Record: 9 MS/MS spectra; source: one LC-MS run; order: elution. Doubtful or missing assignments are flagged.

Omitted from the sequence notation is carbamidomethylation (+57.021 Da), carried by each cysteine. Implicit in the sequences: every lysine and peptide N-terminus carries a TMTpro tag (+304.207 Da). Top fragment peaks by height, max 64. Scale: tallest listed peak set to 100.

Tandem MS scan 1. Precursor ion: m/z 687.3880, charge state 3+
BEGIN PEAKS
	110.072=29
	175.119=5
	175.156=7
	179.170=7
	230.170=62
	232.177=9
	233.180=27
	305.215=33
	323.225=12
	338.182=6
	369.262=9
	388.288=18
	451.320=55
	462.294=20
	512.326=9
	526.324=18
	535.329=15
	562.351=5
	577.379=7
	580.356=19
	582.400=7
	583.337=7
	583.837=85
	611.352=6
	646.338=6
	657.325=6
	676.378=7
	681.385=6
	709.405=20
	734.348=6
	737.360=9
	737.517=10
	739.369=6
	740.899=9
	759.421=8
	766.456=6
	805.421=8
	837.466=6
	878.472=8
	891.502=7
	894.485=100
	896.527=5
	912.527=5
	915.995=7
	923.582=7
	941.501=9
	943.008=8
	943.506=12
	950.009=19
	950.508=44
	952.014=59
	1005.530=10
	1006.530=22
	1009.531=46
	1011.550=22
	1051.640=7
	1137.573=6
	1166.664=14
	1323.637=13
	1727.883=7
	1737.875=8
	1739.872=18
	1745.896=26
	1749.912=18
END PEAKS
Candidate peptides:
#1 KGEQN[+0.9840]GQEEK [almost certain, 99%]
Formula: C69[13C]21H149N17[15N]6O30
Matched peaks: 894.485 = y5 | 583.837 = b5(2+) | 451.320 = y1 | 305.215 = tag ion | 462.294 = b3(2+) | 709.405 = y3 | 526.324 = b4(2+) | 1166.664 = b5 | 1323.637 = y9 | 737.517 = b1 | 369.262 = b1(2+) | 740.899 = b8(2+) | 805.421 = b9(2+) | 676.378 = b7(2+) | 1051.640 = b4 | 923.582 = b3 | 1137.573 = y7 | 837.466 = y4 | 681.385 = p-H2O(3+) | 562.351 = y2-H2O

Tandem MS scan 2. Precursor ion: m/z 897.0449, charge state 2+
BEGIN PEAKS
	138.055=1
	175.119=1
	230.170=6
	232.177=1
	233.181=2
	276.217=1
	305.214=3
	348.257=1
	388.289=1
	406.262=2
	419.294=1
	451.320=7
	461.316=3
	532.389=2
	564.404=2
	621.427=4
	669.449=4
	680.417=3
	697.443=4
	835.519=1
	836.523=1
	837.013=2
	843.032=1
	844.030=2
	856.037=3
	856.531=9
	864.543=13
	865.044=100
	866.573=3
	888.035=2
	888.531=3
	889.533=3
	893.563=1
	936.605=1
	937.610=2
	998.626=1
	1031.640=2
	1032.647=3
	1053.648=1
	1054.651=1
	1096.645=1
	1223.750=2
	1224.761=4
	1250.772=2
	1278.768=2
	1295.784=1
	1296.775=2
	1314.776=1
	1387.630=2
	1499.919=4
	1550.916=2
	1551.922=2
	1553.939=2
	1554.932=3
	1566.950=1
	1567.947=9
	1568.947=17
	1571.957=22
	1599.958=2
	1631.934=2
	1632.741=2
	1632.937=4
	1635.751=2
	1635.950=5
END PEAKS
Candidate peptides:
#1 RVHPVSTM[+15.9949]IK via the M+1 peak [more likely than not, 70%]
#2 another sequence or form [less likely, 30%]
Matched peaks: 865.044 = p-CH4SO(2+) isotope | 864.543 = p-CH4SO(2+) | 451.320 = y1 | 669.449 = a3 | 697.443 = b3 | 305.214 = tag ion | 461.316 = b1 | 680.417 = b3-NH3 | 1032.647 = y7-CH4SO isotope | 888.531 = p-NH3(2+) isotope | 888.035 = p-NH3(2+) | 564.404 = y2 | 532.389 = a2 | 1031.640 = y7-CH4SO | 836.523 = y5-CH4SO isotope | 835.519 = y5-CH4SO | 893.563 = b5

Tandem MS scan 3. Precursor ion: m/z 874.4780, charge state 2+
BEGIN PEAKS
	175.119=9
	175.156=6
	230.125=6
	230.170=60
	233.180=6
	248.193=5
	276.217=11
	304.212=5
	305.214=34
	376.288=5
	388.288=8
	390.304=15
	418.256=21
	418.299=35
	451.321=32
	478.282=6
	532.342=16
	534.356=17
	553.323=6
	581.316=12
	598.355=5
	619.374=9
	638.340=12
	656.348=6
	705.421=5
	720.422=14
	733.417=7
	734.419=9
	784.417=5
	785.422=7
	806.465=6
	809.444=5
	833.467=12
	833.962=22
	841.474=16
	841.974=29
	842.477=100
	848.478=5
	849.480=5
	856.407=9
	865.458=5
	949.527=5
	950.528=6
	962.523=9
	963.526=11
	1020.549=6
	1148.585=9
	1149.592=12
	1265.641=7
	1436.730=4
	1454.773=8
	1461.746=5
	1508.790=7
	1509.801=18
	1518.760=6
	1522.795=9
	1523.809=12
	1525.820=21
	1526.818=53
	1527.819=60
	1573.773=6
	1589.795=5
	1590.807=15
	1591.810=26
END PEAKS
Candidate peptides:
#1 LNSNTQGEM[+15.9949]K via the M+2 peak [almost certain, 99%]
Formula: C60[13C]14H126N16[15N]4O25S
Matched peaks: 842.477 = p-CH4SO(2+) 2nd isotope | 418.299 = b1 | 305.214 = tag ion | 451.321 = y1 | 841.974 = p-CH4SO(2+) isotope | 534.356 = y2-CH4SO | 532.342 = b2 | 841.474 = p-CH4SO(2+) | 390.304 = a1 | 720.422 = y4-CH4SO | 1149.592 = b8 isotope | 963.526 = b6 isotope | 619.374 = b3 | 962.523 = b6 | 1148.585 = b8 | 734.419 = b4 isotope | 733.417 = b4 | 785.422 = y4 isotope | 950.528 = y6-CH4SO isotope | 598.355 = y2 | 849.480 = y5-CH4SO isotope | 848.478 = y5-CH4SO | 949.527 = y6-CH4SO | 705.421 = a4 | 784.417 = y4

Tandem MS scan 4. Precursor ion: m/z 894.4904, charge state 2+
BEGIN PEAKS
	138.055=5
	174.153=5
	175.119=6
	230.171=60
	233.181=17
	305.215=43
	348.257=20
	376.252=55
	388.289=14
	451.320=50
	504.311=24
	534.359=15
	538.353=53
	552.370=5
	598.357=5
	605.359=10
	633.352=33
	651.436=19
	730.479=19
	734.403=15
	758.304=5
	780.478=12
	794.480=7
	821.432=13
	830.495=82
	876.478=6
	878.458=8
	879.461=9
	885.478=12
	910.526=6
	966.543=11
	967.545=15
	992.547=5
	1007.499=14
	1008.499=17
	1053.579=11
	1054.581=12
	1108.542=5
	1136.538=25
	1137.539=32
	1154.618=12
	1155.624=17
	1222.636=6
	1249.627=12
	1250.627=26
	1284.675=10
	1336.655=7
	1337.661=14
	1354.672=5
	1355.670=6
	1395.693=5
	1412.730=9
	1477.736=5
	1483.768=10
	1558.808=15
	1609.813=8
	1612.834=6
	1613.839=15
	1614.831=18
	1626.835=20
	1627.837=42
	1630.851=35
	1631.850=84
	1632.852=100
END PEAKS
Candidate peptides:
#1 AQETSGEEISK via the M+1 peak [almost certain, 99%]
Formula: C63[13C]14H129N15[15N]4O28
Matched peaks: 376.252 = b1 | 538.353 = y2 | 451.320 = y1 | 305.215 = tag ion | 633.352 = b3 | 1137.539 = b8 isotope | 1250.627 = b9 isotope | 1136.538 = b8 | 504.311 = b2 | 348.257 = a1 | 651.436 = y3 | 1008.499 = b7 isotope | 1155.624 = y8 isotope | 734.403 = b4 | 967.545 = y6 isotope | 1007.499 = b7 | 1337.661 = b10 isotope | 821.432 = b5 | 885.478 = p-NH3(2+) | 1154.618 = y8 | 1249.627 = b9 | 1054.581 = y7 isotope | 780.478 = y4 | 1053.579 = y7 | 966.543 = y6 | 605.359 = a3 | 879.461 = b6 isotope | 878.458 = b6 | 1336.655 = b10 | 1108.542 = a8

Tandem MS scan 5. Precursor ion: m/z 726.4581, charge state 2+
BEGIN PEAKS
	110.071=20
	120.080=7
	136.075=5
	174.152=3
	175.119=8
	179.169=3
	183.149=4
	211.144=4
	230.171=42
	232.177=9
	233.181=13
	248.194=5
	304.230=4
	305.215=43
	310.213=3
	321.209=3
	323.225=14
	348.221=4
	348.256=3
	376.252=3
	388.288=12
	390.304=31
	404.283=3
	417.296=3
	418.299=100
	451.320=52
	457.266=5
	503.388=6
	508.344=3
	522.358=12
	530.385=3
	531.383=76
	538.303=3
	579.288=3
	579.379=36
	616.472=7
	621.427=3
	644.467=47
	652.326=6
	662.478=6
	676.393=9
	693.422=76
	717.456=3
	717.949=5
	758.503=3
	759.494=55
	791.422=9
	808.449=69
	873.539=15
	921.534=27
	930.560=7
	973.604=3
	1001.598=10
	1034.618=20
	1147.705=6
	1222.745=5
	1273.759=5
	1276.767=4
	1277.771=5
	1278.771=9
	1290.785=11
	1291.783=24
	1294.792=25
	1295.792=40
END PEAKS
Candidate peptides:
#1 LLLN[+0.9840]NGAK [almost certain, 99%]
Formula: C53[13C]14H116N12[15N]4O18
Matched peaks: 418.299 = b1 | 693.422 = y4 | 531.383 = b2 | 808.449 = y5 | 759.494 = b4 | 451.320 = y1 | 644.467 = b3 | 305.215 = tag ion | 579.379 = y3 | 390.304 = a1 | 921.534 = y6 | 1034.618 = y7 | 873.539 = b5 | 522.358 = y2 | 1001.598 = b7 | 791.422 = y5-NH3 | 676.393 = y4-NH3 | 930.560 = b6 | 616.472 = a3 | 503.388 = a2 | 717.949 = p-NH3(2+) | 717.456 = p-H2O(2+) | 973.604 = a7

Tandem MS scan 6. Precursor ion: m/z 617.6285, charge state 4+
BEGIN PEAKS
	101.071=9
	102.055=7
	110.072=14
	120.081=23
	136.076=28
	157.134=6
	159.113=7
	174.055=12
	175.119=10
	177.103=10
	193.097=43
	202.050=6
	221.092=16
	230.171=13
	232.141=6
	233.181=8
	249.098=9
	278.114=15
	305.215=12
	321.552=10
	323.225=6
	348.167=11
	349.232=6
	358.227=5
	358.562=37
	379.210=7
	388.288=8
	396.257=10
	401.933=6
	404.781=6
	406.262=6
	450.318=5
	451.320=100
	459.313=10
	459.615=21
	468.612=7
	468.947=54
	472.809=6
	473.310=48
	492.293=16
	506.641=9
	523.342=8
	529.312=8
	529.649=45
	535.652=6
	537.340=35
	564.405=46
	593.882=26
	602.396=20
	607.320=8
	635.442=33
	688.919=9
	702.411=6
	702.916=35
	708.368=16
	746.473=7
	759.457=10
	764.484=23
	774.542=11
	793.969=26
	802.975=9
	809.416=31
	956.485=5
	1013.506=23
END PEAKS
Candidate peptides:
#1 KAHQLW[+31.9898]LSVEALK [highly likely, 90%]
Formula: C95[13C]21H190N22[15N]6O29
Matched peaks: 451.320 = y1 | 468.947 = b6(3+) | 473.310 = b3(2+) | 564.405 = y2 | 358.562 = b4(3+) | 702.916 = b6(2+) | 537.340 = b4(2+) | 635.442 = y3 | 593.882 = b5(2+) | 793.969 = b8-H2O(2+) | 764.484 = y4 | 110.072 = immonium H | 305.215 = tag ion | 396.257 = b5(3+) | 759.457 = b7(2+) | 802.975 = b8(2+) | 101.071 = immonium Q | 506.641 = b7(3+) | 379.210 = internal HQL | 102.055 = immonium E | 746.473 = y4-H2O | 535.652 = b8(3+) | 404.781 = b2(2+)

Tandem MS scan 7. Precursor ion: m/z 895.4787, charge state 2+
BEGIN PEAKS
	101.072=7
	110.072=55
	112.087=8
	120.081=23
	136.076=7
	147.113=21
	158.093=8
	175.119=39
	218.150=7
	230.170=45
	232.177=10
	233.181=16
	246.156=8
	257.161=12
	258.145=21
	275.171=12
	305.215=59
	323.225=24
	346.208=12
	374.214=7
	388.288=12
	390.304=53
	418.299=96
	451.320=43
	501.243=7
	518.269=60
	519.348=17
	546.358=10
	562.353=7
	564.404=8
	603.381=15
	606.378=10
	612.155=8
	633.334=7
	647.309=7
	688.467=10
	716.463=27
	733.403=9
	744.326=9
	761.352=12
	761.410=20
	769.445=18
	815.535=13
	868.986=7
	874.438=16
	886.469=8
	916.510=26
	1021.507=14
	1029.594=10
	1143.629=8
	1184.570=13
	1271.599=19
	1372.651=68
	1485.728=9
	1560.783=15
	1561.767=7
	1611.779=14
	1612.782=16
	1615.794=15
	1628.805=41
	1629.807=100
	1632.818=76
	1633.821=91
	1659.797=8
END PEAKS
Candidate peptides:
#1 ITSYFLNEGSQAR [almost certain, 99%]
Formula: C73[13C]7H125N19[15N]2O25
Matched peaks: 418.299 = b1 | 1372.651 = y12 | 518.269 = y5 | 305.215 = tag ion | 390.304 = a1 | 175.119 = y1 | 916.510 = b5 | 120.081 = immonium F | 1271.599 = y11 | 769.445 = b4 | 519.348 = b2 | 874.438 = y8 | 1021.507 = y9 | 1184.570 = y10 | 761.352 = y7 | 1029.594 = b6 | 606.378 = b3 | 744.326 = y7-NH3 | 246.156 = y2 | 886.469 = p-H2O(2+) | 1143.629 = b7 | 112.087 = immonium R-NH3 | 158.093 = y1-NH3 | 136.076 = immonium Y | 374.214 = y3 | 101.072 = immonium Q | 647.309 = y6 | 501.243 = y5-NH3

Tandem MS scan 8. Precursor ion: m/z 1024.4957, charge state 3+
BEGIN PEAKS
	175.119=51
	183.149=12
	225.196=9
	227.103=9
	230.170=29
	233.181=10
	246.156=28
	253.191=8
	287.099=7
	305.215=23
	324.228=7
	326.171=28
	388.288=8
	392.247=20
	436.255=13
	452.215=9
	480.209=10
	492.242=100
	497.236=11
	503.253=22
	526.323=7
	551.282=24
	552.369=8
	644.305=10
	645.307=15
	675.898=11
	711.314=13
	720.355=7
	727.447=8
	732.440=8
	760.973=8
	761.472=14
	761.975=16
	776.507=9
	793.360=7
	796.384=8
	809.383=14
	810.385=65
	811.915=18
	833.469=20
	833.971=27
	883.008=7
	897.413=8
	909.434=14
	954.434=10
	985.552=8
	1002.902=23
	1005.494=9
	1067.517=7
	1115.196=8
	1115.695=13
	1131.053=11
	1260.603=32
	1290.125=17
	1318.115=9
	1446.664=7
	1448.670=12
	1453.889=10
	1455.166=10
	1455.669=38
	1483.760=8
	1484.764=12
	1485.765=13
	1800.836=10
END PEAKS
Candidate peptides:
#1 MDCVSGLSVPEVLEEDRELDSTER via the M+2 peak [highly likely, 90%]
Formula: C120[13C]7H210N32[15N]2O49S2
Matched peaks: 492.242 = y4 | 810.385 = b4 | 175.119 = y1 | 326.171 = internal VPE | 551.282 = b2 | 305.215 = tag ion | 503.253 = y8(2+) | 436.255 = b1 | 711.314 = b3 | 954.434 = b6 | 1005.494 = y8 | 897.413 = b5 | 720.355 = y6 | 1067.517 = b7

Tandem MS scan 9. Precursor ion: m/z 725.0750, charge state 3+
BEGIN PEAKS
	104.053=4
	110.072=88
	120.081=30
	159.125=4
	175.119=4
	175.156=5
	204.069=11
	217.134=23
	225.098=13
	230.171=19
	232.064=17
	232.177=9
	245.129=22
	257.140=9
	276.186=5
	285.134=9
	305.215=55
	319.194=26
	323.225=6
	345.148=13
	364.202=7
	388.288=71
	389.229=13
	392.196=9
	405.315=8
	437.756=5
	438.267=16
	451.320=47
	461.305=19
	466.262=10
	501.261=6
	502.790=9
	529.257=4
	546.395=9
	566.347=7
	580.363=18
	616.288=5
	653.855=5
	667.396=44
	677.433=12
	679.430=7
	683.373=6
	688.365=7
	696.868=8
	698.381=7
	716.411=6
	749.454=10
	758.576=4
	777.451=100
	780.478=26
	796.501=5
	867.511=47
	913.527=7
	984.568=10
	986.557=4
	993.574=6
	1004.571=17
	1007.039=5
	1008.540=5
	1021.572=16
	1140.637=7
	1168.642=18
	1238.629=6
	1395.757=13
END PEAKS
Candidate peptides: unassigned

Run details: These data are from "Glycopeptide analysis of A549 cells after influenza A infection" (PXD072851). The sample: organism: Homo sapiens; influenza A virus; strain: A549; material: cells; fraction: F14. Digestion was done with trypsin. Fragmentation = HCD.